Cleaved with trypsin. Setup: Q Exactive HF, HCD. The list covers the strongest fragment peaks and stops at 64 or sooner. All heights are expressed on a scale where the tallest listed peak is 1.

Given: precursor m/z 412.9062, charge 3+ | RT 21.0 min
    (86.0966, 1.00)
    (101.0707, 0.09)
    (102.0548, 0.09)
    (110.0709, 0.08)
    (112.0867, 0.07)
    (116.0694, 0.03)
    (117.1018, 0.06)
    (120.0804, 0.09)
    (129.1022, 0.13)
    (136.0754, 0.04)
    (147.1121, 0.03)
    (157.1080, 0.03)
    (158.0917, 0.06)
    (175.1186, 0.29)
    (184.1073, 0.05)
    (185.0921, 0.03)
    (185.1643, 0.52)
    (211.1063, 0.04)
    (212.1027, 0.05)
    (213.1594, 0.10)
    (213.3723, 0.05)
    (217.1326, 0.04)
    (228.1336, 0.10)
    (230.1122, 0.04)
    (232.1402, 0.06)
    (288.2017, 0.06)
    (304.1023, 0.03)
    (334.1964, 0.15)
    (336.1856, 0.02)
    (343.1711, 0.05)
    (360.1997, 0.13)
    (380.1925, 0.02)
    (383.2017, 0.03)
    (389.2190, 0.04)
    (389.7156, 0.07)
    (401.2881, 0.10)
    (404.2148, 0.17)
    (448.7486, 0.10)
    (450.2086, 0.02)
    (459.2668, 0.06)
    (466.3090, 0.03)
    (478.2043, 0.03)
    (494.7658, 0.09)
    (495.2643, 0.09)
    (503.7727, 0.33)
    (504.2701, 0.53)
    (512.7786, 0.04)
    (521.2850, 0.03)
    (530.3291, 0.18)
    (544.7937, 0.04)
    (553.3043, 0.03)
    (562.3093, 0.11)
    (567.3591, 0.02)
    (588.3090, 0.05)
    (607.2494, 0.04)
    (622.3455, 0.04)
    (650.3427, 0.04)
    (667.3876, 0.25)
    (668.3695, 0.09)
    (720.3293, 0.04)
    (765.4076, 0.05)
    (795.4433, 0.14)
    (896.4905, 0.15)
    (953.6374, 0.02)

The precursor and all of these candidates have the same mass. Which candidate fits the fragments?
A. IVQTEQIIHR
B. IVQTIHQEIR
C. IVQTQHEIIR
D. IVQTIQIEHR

(C)
Count the b and y ions that match: 7 for A, 8 for B, 12 for C and 7 for D.

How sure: 99%
Identified fragments:
| m/z | ion |
|---|---|
| 175.1186 | y1 |
| 288.2017 | y2 |
| 401.2881 | y3 |
| 530.3291 | y4 |
| 667.3876 | y5 |
| 334.1964 | y5++ |
| 795.4433 | y6 |
| 896.4905 | y7 |
| 448.7486 | y7++ |
| 512.7786 | y8++ |
| 562.3093 | y9++ |
| 213.1594 | b2 |
| 157.1080 | y1-H2O |
| 158.0917 | y1-NH3 |
| 389.2190 | y6-H2O++ |
| 389.7156 | y6-NH3++ |
| 503.7727 | y8-H2O++ |
| 504.2701 | y8-NH3++ |
| 185.1643 | a2 |
| 212.1027 | int(QT-H2O) |
| 228.1336 | int(VQ) |
| 230.1122 | int(QT) |
| 380.1925 | int(HEI) |
| 86.0966 | L/I immonium |
| 101.0707 | Q immonium |
| 102.0548 | E immonium |
| 110.0709 | H immonium |
| 112.0867 | R-NH3 immonium |